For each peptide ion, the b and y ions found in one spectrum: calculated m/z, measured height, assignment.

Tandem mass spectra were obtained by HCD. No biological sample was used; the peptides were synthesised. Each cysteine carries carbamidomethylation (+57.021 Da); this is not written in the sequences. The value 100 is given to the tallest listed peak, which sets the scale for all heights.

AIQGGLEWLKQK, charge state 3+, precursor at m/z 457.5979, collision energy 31
147.113;29.8 <y1>
185.128;57.5 <b2>
258.679;4.3 <y4^2+>
275.171;36.2 <y2>
313.187;6.4 <b3>
351.719;12.8 <y5^2+>
403.266;59.6 <y3>
416.240;19.2 <y6^2+>
472.782;14.9 <y7^2+>
501.293;23.4 <y8^2+>
516.350;48.9 <y4>
529.803;100.0 <y9^2+>
593.833;38.3 <y10^2+>
650.375;6.4 <y11^2+>
702.430;74.5 <y5>
831.472;44.7 <y6>
944.556;4.3 <y7>
1001.578;10.6 <y8>
1058.599;14.9 <y9>

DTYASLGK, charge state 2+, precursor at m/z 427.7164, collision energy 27
147.113;5.0 <y1>
204.134;31.0 <y2>
217.082;30.0 <b2>
317.218;12.0 <y3>
319.679;8.0 <y6^2+>
370.203;3.0 <y7^2+>
380.145;4.0 <b3>
404.250;36.0 <y4>
451.182;2.0 <b4>
475.287;66.0 <y5>
638.351;100.0 <y6>
739.398;2.0 <y7>

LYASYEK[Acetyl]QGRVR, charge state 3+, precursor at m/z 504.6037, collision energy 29
175.119;2.0 <y1>
277.155;7.0 <b2>
393.241;2.0 <y6^2+>
457.762;2.0 <y7^2+>
539.294;5.0 <y8^2+>
582.810;21.0 <y9^2+>
618.328;100.0 <y10^2+>
699.860;34.0 <y11^2+>

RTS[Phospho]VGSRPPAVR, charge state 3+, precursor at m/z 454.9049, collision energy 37
175.119;48.0 <y1>
221.642;3.0 <y4^2+>
258.156;7.0 <b2>
270.169;21.0 <y5^2+>
274.187;3.0 <y2>
345.224;5.0 <y3>
348.219;3.0 <y6^2+>
391.735;3.0 <y7^2+>
412.692;1.0 <b7^2+>
420.246;13.0 <y8^2+>
442.277;41.0 <y4>
469.780;14.0 <y9^2+>
539.330;100.0 <y5>
545.264;3.0 <b10^2+>

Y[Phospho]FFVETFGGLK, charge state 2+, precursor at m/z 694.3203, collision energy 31
147.113;5.0 <y1>
260.197;3.0 <y2>
317.218;7.0 <y3>
374.240;20.0 <y4>
391.105;80.0 <b2>
499.271;1.0 <y9^2+>
521.308;18.0 <y5>
538.174;24.0 <b3>
622.356;39.0 <y6>
637.242;2.0 <b4>
751.398;100.0 <y7>
850.467;89.0 <y8>
997.535;85.0 <y9>
1144.604;4.0 <y10>

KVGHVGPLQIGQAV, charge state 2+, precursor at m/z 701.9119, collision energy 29
118.086;10.0 <y1>
189.123;23.0 <y2>
228.171;5.0 <b2>
285.192;5.0 <b3>
317.182;9.0 <y3>
338.200;2.0 <b7^2+>
374.203;10.0 <y4>
394.742;4.0 <b8^2+>
422.251;22.0 <b4>
458.772;72.0 <b9^2+>
487.287;17.0 <y5>
515.314;44.0 <b10^2+>
521.319;46.0 <b5>
543.825;34.0 <b11^2+>
578.341;18.0 <b6>
607.854;100.0 <b12^2+>
615.346;6.0 <y6>
643.372;96.0 <b13^2+>
675.394;2.0 <b7>
788.478;23.0 <b8>
825.483;5.0 <y8>
882.504;9.0 <y9>
916.536;60.0 <b9>
981.573;4.0 <y10>
1029.620;47.0 <b10>
1086.642;29.0 <b11>
1118.632;2.0 <y11>
1175.653;6.0 <y12>
1214.700;11.0 <b12>
1274.722;2.0 <y13>

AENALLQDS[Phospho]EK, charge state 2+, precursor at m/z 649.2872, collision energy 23
147.113;4.0 <y1>
201.087;30.0 <b2>
276.155;5.0 <y2>
315.130;23.0 <b3>
386.167;45.0 <b4>
443.154;7.0 <y3>
499.251;36.0 <b5>
549.247;30.0 <y9^2+>
558.181;18.0 <y4>
612.335;18.0 <b6>
613.769;4.0 <y10^2+>
686.239;19.0 <y5>
740.394;6.0 <b7>
799.323;100.0 <y6>
912.407;56.0 <y7>
983.445;23.0 <y8>
1097.487;39.0 <y9>

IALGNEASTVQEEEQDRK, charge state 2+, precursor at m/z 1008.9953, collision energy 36
185.128;100.0 <b2>
298.213;14.0 <b3>
303.214;94.0 <y2>
418.241;11.0 <y3>
546.299;30.0 <y4>
675.342;38.0 <y5>
804.385;50.0 <y6>
933.427;55.0 <y7>
1061.486;79.0 <y8>
1160.554;34.0 <y9>
1261.602;50.0 <y10>
1348.634;82.0 <y11>
1419.671;87.0 <y12>
1548.714;21.0 <y13>
1662.757;12.0 <y14>
1719.778;28.0 <y15>

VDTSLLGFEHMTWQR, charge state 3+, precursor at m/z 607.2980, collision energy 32
175.119;33.0 <y1>
215.103;77.0 <b2>
303.178;15.0 <y2>
316.150;9.0 <b3>
429.706;37.0 <y6^2+>
489.257;25.0 <y3>
494.227;9.0 <y7^2+>
567.761;19.0 <y8^2+>
590.305;47.0 <y4>
596.272;100.0 <y9^2+>
652.814;91.0 <y10^2+>
709.356;43.0 <y11^2+>
721.345;56.0 <y5>
752.872;33.0 <y12^2+>
803.396;47.0 <y13^2+>
858.404;56.0 <y6>
860.909;25.0 <y14^2+>
1134.515;14.0 <y8>
1191.536;73.0 <y9>
1304.620;22.0 <y10>

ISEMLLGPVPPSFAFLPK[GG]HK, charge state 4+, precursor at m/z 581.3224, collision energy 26
201.123;4.0 <b2>
284.172;1.0 <y2>
330.166;1.0 <b3>
461.206;4.0 <b4>
461.591;19.0 <y11^3+>
526.965;1.0 <y13^3+>
574.291;9.0 <b5>
623.362;7.0 <y4>
643.356;12.0 <y10^2+>
687.375;2.0 <b6>
691.883;100.0 <y11^2+>
736.446;2.0 <y5>
741.417;3.0 <y12^2+>
744.396;11.0 <b7>
789.943;4.0 <y13^2+>
818.454;7.0 <y14^2+>
841.449;1.0 <b8>
940.517;2.0 <b9>
1285.705;1.0 <y10>

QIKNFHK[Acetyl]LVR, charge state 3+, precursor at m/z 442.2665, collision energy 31
175.119;24.0 <y1>
242.150;2.0 <b2>
274.187;15.0 <y2>
279.192;5.0 <y4^2+>
347.722;37.0 <y5^2+>
370.245;3.0 <b3>
384.711;2.0 <b6^2+>
387.271;51.0 <y3>
421.256;15.0 <y6^2+>
469.764;6.0 <b7^2+>
478.277;20.0 <y7^2+>
542.325;38.0 <y8^2+>
557.377;100.0 <y4>
575.840;2.0 <b9^2+>
598.867;5.0 <y9^2+>
694.436;26.0 <y5>
768.415;10.0 <b6>
841.504;13.0 <y6>
938.521;2.0 <b7>
955.547;11.0 <y7>

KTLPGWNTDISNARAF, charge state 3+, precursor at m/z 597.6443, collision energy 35
166.086;9.0 <y1>
230.150;4.0 <b2>
237.123;2.0 <y2>
333.172;1.0 <y6^2+>
343.234;20.0 <b3>
393.224;6.0 <y3>
449.743;2.0 <b8^2+>
464.262;16.0 <y4>
497.308;5.0 <b5>
578.305;28.0 <y5>
607.314;5.0 <b11^2+>
665.337;100.0 <y6>
676.323;2.0 <y12^2+>
683.388;8.0 <b6>
724.849;3.0 <y13^2+>
778.421;33.0 <y7>
781.392;2.0 <y14^2+>
797.430;5.0 <b7>
831.915;1.0 <y15^2+>
893.448;19.0 <y8>
994.495;10.0 <y9>
1013.505;18.0 <b9>
1108.538;3.0 <y10>

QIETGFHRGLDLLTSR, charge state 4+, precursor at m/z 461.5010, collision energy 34
175.119;33.0 <y1>
182.103;2.0 <y3^2+>
238.645;2.0 <y4^2+>
242.150;4.0 <b2>
262.151;17.0 <y2>
363.199;100.0 <y3>
438.914;2.0 <y11^3+>
457.921;3.0 <y12^3+>
476.283;37.0 <y4>
491.604;6.0 <y13^3+>
515.804;6.0 <y9^2+>
570.301;3.0 <b10^2+>
584.333;20.0 <y10^2+>
589.367;13.0 <y5>
627.815;3.0 <b11^2+>
657.867;6.0 <y11^2+>
684.357;3.0 <b12^2+>
686.378;21.0 <y12^2+>
704.394;5.0 <y6>
736.902;10.0 <y13^2+>
801.423;4.0 <y14^2+>
874.499;3.0 <y8>

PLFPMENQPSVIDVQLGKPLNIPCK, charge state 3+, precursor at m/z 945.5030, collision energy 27
147.113;5.7 <y1>
211.144;100.0 <b2>
307.143;11.4 <y2>
358.213;57.1 <b3>
404.196;71.4 <y3>
517.280;5.7 <y4>
631.323;5.7 <y5>
683.897;8.6 <y12^2+>
715.348;11.4 <b6>
829.391;5.7 <b7>
841.460;37.1 <y7>
939.529;20.0 <y17^2+>
957.450;25.7 <b8>
969.555;8.6 <y8>
1026.576;20.0 <y9>
1060.580;5.7 <y19^2+>
1125.102;8.6 <y20^2+>
1139.661;11.4 <y10>
1141.535;5.7 <b10>
1239.148;51.4 <y22^2+>
1267.719;5.7 <y11>
1312.682;8.6 <y23^2+>
1366.787;5.7 <y12>
1468.714;5.7 <b13>
1481.814;5.7 <y13>